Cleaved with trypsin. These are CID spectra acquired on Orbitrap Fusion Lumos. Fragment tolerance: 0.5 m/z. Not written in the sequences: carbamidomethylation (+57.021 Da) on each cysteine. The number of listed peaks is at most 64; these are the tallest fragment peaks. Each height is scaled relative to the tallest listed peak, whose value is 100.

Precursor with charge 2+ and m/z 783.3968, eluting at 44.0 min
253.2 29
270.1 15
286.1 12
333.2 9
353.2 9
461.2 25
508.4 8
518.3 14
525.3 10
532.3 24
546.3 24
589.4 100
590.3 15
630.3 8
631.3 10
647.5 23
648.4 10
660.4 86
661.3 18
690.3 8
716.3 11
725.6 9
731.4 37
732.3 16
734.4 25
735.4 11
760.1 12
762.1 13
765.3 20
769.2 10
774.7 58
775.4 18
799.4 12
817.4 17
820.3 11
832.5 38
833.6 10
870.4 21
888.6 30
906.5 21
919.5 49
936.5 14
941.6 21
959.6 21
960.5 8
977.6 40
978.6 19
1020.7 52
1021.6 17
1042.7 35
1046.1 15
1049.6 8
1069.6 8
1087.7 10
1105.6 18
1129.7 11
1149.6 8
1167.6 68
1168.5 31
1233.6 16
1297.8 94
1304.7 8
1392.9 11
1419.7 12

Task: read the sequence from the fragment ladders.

Neutral precursor mass: 1564.779 Da, from m/z 783.3968 at charge 2+.

Starting from water plus a proton (19.018), the y series reads from the C-terminus:
y(n) 333.2: +314.2 = possibly K/Q + W (order not shown)
y(n) 461.2: +128.0 = K/Q
y(n) 532.3: +71.1 = A
y(n) 589.4: +57.1 = G
y(n) 660.4: +71.0 = A
y(n) 731.4: +71.0 = A
y(n) 832.5: +101.1 = T
y(n) 919.5: +87.0 = S
y(n) 1020.7: +101.2 = T
y(n) 1167.6: +146.9 = F
Delta mass, final y ion to intact peptide (MH+): 398.2 = an unassigned stretch

Reading from the N-terminal end, the b series starts at a proton (1.007):
b(n) 286.1: +285.1 = possibly E + R, or V + W (order not shown)
b(n) 546.3: +260.2 = possibly E + M, or F + L/I, or L/I + M(+15.99), or P + Y (order not shown)
b(n) 647.5: +101.2 = T
b(n) 734.4: +86.9 = S
b(n) 906.5: +172.1 = possibly A + T, or D + G (order not shown)
b(n) 977.6: +71.1 = A
b(n) 1105.6: +128.0 = possibly K/Q, or A + G (order not shown)
b(n) 1233.6: +128.0 = K/Q
b(n) 1304.7: +71.1 = A
b(n) 1419.7: +115.0 = D
How far from the last b ion to MH+ minus water? 128.1 = K/Q

b 286.1 plus y 1167.6 differs from the neutral mass plus two protons by 113.1 = L/I

These steps get as far as {285.1}LFTSTAAGA(K/Q)AD(K/Q), leaving the gaps open. I and L are not distinguished.

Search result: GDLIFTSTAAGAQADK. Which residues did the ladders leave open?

Gap 285.1 -> GDL (285.132)
Peptide mass: 1564.773 Da (calculated).

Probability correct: 0.99
Ions assigned:
  286.1 b3
  333.2 y3
  461.2 y4
  518.3 a5
  532.3 y5
  546.3 b5
  589.4 y6
  590.3 y6 iso1
  630.3 b6-NH3
  647.5 b6
  648.4 b6 iso1
  660.4 y7
  661.3 y7 iso1
  716.3 b7-H2O
  731.4 y8
  732.3 y8 iso1
  734.4 b7
  735.4 b7 iso1
  774.7 precursor-H2O(2+)
  817.4 b8-H2O
  832.5 y9
  833.6 y9 iso1
  888.6 b9-H2O
  906.5 b9
  919.5 y10
  959.6 b10-H2O
  977.6 b10
  978.6 b10 iso1
  1020.7 y11
  1021.6 y11 iso1
  1105.6 b12
  1149.6 y12-H2O
  1167.6 y12
  1168.5 y12 iso1
  1233.6 b13
  1304.7 b14
  1419.7 b15